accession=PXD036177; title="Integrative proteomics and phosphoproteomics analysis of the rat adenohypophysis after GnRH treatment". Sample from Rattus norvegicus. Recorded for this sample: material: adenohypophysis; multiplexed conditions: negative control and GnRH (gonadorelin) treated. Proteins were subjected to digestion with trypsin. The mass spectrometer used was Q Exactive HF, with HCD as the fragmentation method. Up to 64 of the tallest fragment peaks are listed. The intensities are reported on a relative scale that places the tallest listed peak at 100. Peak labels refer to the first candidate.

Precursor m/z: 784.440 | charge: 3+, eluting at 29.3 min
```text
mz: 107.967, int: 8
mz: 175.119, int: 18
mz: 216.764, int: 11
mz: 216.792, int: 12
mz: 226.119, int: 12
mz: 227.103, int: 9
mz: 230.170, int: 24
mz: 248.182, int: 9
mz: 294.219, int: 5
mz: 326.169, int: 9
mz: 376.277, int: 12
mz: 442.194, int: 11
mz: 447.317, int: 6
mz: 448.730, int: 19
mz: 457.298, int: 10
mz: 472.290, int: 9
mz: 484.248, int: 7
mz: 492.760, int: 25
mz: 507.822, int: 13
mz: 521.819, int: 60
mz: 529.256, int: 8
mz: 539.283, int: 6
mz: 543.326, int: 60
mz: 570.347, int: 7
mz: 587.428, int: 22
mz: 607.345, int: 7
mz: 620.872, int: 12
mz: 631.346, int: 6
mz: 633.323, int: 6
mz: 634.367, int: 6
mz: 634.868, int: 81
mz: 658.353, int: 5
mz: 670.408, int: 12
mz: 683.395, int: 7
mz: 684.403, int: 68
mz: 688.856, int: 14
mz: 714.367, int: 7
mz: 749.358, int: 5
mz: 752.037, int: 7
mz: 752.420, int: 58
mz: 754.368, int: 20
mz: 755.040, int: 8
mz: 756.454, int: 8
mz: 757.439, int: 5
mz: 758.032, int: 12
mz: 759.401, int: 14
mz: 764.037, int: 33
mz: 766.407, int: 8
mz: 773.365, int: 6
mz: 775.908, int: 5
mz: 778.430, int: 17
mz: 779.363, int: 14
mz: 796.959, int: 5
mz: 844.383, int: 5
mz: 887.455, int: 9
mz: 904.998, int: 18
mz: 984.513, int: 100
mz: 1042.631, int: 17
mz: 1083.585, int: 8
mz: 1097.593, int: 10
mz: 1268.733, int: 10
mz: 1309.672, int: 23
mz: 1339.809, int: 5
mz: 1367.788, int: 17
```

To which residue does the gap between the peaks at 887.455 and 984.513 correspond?
Observed 97.058, residue mass 97.053, matched to proline (P).

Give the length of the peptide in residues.
It contains 17 residues.

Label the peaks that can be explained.
175.119 -> y1; 472.290 -> y4; 543.326 -> y5; 658.353 -> y6; 759.401 -> y7; 887.455 -> y8; 984.513 -> y9; 492.760 -> y9(2+); 1083.585 -> y10; 1309.672 -> y12; 587.428 -> b1; 294.219 -> b1(2+); 457.298 -> b4(2+); 1042.631 -> b5; 521.819 -> b5(2+); 570.347 -> b6(2+); 1268.733 -> b7; 634.868 -> b7(2+); 1367.788 -> b8; 684.403 -> b8(2+); 796.959 -> b10(2+); 904.998 -> b12(2+); 484.248 -> y9-NH3(2+); 1339.809 -> a8; 778.430 -> prec-H2O(3+); 226.119 -> int. PQ; 227.103 -> int. EP; 326.169 -> int. PEV; 442.194 -> int. PQTD; 230.170 -> whole tag

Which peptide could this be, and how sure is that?
[TMT6plex]-K[TMT6plex]PTQEPEVPQTDAPSLR
Reliability: 99%

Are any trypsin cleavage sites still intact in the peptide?
The peptide contains none.

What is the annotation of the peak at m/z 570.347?
The annotation at m/z 570.347 is b6(2+), which stands for the first 6 residues (KPTQEP), charge 2+.

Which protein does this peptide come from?
RalA-binding protein 1 (Ralbp1, Q62796), residues 171 to 187.